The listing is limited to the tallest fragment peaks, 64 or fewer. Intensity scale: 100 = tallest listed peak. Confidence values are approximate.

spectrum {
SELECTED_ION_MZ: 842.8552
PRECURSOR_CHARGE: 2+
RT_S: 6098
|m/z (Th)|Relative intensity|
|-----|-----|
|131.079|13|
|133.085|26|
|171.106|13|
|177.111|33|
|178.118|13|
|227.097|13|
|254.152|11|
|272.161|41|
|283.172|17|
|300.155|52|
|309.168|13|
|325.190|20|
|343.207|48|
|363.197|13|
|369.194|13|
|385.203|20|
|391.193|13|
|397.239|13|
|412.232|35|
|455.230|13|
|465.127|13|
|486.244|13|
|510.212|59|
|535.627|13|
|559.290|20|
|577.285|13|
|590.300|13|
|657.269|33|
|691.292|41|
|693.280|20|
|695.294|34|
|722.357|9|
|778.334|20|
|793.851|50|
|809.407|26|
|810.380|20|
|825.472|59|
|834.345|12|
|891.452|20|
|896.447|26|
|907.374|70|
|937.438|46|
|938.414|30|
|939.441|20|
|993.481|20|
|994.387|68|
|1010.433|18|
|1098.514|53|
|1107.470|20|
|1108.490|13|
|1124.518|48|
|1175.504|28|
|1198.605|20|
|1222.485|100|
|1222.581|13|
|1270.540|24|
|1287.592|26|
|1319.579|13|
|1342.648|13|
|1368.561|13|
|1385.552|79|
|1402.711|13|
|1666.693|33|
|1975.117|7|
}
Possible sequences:
1. (ac)-SGLYNNSSYFS(ph)PAR (very high)
Mods: acetylation on the N-terminus and phosphorylation on S11
Formula: C71H102N19O27P
Matched intensity: 52%
Cleavages seen: 7 of 13
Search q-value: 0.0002
Precursor neutral mass: 1683.696 Da
Residues whose order the peaks leave open: S1-L3, S8-Y9, P12-R14
Assigned peaks:
1222.485  y10
1385.552  y11
907.374  y7
994.387  y8
510.212  y4
300.155  b3
793.851  precursor-H3PO4++
343.207  y3
1124.518  y10-H3PO4
272.161  a3
691.292  b6
412.232  y4-H3PO4
657.269  y5
1175.504  b10
809.407  y7-H3PO4
1287.592  y11-H3PO4
693.280  y11++
559.290  y5-H3PO4
778.334  b7
1010.433  b9-H2O
834.345  precursor-NH3++
722.357  y6-H3PO4

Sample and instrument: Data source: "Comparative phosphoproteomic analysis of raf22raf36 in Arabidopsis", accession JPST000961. The specimen is from Arabidopsis thaliana. The study examines how the Raf-like kinases Raf36 and Raf22, which act downstream of SnRK2 kinases, shape abscisic acid (ABA) signalling in Arabidopsis. Phosphoproteomes of wild-type and raf22raf36-1 double mutant plants were compared to find proteins phosphorylated downstream of these kinases. The proteins were cleaved with trypsin. The peptides were measured on TripleTOF 5600.